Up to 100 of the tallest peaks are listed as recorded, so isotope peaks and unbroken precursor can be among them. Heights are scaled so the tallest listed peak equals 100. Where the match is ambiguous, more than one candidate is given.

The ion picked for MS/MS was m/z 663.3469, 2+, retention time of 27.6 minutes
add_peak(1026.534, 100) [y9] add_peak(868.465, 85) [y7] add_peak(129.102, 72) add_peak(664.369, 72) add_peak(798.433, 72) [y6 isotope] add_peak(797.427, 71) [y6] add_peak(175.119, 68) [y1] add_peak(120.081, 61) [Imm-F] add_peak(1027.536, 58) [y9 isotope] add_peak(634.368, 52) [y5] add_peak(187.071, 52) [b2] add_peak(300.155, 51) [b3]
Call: ADLSAAYLQFAR
Est. probability: 0.99
Mods: none
Chemical formula: C60H92N16O18
Matched intensity: 82%
Measured neutral mass: 1324.679 Da

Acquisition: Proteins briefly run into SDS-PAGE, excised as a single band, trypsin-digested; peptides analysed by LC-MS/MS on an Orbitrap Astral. The digestion used trypsin. Data acquired on Orbitrap Astral.